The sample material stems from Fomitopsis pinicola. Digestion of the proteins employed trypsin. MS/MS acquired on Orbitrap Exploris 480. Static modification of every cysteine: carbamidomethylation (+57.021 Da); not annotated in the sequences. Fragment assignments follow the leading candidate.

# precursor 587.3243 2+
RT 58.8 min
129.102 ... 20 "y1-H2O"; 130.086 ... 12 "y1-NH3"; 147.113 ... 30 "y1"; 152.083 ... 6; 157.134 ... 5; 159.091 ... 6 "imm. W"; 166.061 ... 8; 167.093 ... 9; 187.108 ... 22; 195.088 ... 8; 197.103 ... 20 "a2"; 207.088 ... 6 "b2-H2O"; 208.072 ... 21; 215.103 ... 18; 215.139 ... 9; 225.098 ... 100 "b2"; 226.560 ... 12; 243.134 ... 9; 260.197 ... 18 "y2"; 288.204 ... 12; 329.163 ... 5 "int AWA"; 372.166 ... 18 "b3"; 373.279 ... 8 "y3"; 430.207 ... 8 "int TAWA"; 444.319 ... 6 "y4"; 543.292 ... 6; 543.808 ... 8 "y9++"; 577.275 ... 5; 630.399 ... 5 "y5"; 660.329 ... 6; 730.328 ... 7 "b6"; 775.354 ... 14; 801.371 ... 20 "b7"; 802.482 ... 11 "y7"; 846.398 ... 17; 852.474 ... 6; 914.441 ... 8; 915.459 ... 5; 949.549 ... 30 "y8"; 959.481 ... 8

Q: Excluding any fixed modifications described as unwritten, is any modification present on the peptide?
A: No reportable modification.

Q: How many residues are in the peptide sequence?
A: The peptide is 10 residues long.

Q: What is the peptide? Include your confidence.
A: SHFTAWALLK
Confidence: firm
Could also be: none

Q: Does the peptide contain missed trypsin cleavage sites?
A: Zero.

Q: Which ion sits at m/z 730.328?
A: At m/z 730.328 the ion is b6, which denotes the first 6 residues (SHFTAW), charge 1+.

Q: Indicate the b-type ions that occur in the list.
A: b2, b3, b6 and b7.